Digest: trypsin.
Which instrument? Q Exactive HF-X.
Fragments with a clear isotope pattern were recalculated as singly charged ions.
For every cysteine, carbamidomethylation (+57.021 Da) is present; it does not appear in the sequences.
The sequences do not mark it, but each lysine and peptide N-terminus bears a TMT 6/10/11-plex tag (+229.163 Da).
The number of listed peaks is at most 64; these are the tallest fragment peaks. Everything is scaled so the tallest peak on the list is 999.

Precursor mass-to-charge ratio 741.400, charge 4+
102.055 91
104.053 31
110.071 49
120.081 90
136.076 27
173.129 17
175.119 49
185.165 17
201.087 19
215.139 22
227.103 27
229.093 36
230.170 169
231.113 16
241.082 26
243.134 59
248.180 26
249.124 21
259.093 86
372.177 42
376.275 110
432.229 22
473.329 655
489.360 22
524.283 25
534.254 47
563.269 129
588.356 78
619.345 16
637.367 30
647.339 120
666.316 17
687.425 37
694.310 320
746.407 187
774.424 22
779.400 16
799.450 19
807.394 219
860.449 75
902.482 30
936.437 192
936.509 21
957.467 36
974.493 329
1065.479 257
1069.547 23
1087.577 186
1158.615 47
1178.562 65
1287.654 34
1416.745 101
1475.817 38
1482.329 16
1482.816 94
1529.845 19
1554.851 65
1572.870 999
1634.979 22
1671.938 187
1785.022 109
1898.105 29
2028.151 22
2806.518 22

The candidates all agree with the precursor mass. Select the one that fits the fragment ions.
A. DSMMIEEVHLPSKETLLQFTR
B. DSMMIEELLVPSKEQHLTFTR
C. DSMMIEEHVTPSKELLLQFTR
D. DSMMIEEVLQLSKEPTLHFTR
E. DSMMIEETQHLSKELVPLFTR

B; DSMMIEELLVPSKEQHLTFTR. b and y ions matched to peaks: 8 for A, 17 for B, 8 for C, 9 for D and 8 for E.

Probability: 0.99
Identified fragments: 175.119 (y1), 524.283 (y4), 637.367 (y5), 774.424 (y6), 902.482 (y7), 1475.817 (y10), 1572.870 (y11), 1671.938 (y12), 1785.022 (y13), 1898.105 (y14), 432.229 (b2), 563.269 (b3), 694.310 (b4), 807.394 (b5), 936.437 (b6), 1065.479 (b7), 1178.562 (b8), 1554.851 (y11-H2O), 666.316 (a4), 779.400 (a5), 215.139 (internal-LT), 231.113 (internal-TF-H2O), 241.082 (internal-EE-H2O), 243.134 (internal-IE), 249.124 (internal-TF), 259.093 (internal-EE), 372.177 (internal-IEE), 799.450 (internal-PSKEQ), 936.509 (internal-PSKEQH), 102.055 (imm E), 104.053 (imm M), 110.071 (imm H), 120.081 (imm F), 230.170 (intact tag)